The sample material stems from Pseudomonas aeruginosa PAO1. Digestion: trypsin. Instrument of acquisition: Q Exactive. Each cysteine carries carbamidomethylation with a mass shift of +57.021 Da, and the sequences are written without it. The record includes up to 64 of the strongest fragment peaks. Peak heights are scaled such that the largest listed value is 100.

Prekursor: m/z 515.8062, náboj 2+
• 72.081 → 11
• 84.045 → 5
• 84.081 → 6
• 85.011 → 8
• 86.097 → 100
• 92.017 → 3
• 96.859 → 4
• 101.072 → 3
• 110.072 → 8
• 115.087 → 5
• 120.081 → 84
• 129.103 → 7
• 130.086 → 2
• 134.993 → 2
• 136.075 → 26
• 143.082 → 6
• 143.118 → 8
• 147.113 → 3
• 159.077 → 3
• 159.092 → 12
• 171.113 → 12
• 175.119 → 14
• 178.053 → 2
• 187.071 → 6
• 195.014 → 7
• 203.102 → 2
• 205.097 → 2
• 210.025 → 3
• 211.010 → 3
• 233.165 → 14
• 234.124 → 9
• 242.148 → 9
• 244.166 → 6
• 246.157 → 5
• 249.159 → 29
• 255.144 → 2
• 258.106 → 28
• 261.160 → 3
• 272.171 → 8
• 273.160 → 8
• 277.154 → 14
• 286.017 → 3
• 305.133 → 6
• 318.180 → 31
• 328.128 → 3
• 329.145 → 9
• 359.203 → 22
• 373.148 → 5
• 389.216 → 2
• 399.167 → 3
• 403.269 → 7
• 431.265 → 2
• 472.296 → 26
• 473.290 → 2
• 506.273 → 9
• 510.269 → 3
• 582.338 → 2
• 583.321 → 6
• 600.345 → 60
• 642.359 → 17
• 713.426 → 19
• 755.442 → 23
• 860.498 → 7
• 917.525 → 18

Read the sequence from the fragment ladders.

Precursor: m/z 515.8062; charge: 2+; neutral mass: 1029.598 Da.

y fragments, read from the C-terminus, starting with one water and one proton (19.018):
y1 175.119: +156.101 = R
y2 272.171: +97.052 = P
y3 359.203: +87.032 = S
y5 600.345: +241.142 = a gap that could be L/I + Q
y6 713.426: +113.081 = L/I
y7 860.498: +147.072 = F
y8 917.525: +57.027 = G
MH+ minus the last y ion: 113.08 = L/I

b series, read from the N-terminus, starting from a proton (1.007):
b2 171.113: +170.106 = a gap that could be A + V, or G + L/I
b3 318.180: +147.067 = F
b4 431.265: +113.085 = L/I

What the steps support is LGFL[241.142]SPR; they leave the rest open. L is written for L/I.

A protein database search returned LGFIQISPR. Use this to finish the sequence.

- QI: calculated 241.143, observed 241.142
Calculated mass 1029.597 Da; observed 1029.598 Da.

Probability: 99%
Marked peaks:
y1+ +R 175.12
y2+ +P 272.17
y3+ +S 359.20
y5+ +QI 600.35
y6+ +I 713.43
y7+ +F 860.50
y8+ +G 917.53
b2+ +LG 171.11
b3+ +F 318.18
b4+ +I 431.27
y2-NH3+ 255.14
y5-H2O+ 582.34
y5-NH3+ 583.32
a2+ 143.12
a4+ 403.27
GF internal 205.10
FI-CO internal 233.17
IQ internal 242.15
FI internal 261.16
FIQ internal 389.22
Q-NH3 immonium 84.05
L/I immonium 86.10
Q immonium 101.07
F immonium 120.08